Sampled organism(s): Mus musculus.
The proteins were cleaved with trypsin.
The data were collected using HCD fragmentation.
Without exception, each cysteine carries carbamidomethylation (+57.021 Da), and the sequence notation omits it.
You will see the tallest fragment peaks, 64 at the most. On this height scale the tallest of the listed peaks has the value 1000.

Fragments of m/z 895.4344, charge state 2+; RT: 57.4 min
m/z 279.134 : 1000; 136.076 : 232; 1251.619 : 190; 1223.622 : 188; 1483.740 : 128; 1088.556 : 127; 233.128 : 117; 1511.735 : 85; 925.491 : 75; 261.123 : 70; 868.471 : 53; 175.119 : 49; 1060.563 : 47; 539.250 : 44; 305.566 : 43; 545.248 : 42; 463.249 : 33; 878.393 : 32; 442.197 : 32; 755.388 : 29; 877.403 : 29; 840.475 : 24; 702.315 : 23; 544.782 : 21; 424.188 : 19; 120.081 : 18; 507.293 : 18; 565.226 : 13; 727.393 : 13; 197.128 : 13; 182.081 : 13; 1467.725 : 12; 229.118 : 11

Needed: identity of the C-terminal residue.
Y, tyrosine.

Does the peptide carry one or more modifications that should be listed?
The answer is no.

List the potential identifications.
RVCEPLLGYYPYPY [confident, 99%]

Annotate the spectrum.
182.08  y_1
279.13  y_2
442.20  y_3
539.25  y_4
702.32  y_5
545.25  b_4
755.39  b_6
868.47  b_7
925.49  b_8
463.25  b_8++
1088.56  b_9
544.78  b_9++
1251.62  b_10
1511.74  b_12
261.12  y_2-H2O
424.19  y_3-H2O
727.39  a_6
840.48  a_7
1060.56  a_9
1223.62  a_10
1483.74  a_12
136.08  Y immonium